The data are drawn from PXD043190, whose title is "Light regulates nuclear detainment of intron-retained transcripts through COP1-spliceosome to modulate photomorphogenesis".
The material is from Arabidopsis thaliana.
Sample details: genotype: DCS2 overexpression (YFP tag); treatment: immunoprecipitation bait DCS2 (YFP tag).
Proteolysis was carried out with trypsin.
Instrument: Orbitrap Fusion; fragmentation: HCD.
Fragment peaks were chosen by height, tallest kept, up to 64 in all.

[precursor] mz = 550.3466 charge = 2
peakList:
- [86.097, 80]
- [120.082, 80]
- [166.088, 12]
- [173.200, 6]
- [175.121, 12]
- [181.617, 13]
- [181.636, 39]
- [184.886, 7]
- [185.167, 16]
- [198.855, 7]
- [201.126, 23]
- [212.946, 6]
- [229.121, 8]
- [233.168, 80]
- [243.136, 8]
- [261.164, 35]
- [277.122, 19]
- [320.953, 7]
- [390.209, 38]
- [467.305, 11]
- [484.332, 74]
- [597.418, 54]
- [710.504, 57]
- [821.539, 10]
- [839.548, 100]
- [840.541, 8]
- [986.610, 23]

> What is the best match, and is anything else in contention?
LFEILPVLR [secure]

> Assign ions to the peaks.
[(86.097, "Imm-L/I"), (120.082, "Imm-F"), (175.121, "y1+"), (233.168, "a2+"), (243.136, "int EI"), (261.164, "b2+"), (277.122, "int FE"), (390.209, "b3+"), (467.305, "y4-NH3+"), (484.332, "y4+"), (597.418, "y5+"), (710.504, "y6+"), (821.539, "y7-H2O+"), (839.548, "y7+"), (986.610, "y8+")]

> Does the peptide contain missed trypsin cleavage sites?
Missed cleavages: none.

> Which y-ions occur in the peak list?
y1, y4, y5, y6, y7 and y8.

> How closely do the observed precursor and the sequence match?
By calculation the m/z is 550.3473, which means an error of -1.3 ppm.

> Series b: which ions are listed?
b2 and b3.